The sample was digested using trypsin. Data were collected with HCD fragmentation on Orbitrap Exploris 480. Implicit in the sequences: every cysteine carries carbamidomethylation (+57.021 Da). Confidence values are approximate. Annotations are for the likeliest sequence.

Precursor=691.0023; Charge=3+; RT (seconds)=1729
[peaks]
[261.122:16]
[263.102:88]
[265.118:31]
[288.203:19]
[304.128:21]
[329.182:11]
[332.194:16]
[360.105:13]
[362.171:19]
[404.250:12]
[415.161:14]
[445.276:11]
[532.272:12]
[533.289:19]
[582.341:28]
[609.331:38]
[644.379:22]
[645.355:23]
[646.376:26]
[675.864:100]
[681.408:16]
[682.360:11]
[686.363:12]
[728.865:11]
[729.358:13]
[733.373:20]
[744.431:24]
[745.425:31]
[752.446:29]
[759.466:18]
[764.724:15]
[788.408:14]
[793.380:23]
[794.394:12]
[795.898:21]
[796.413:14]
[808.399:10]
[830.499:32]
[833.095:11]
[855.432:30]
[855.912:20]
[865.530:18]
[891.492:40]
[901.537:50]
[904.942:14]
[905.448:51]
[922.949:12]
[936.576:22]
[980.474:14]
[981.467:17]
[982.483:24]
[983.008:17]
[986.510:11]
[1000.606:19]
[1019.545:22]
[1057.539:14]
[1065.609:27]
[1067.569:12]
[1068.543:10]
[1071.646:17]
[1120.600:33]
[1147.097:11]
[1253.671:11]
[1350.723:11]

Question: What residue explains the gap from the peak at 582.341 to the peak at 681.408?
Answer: The residue mass of valine (V) is 99.068, which matches the gap of 99.067.

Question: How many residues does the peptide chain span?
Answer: 19 residues in total.

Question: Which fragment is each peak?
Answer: y3 at 332.194, y4 at 445.276, y5 at 582.341, y6 at 681.408, y7 at 752.446, y8 at 865.530, y9 at 936.576, y10 at 1065.609, y12 at 1253.671, y13 at 1350.723, y13^2 at 675.864, y14^2 at 733.373, y17^2 at 904.942, b2 at 263.102, b3 at 362.171, int. DED at 360.105

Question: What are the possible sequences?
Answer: DFVDEDPGMEALAVHINAK
Certainty: fairly confident
Apparently also in the isolation window: YPTQFVIDELR (2+), giving b2 at 261.122, y2 at 288.203, y4 at 532.272, y5 at 645.355, y6 at 744.431, y7 at 891.492, y9 at 1120.600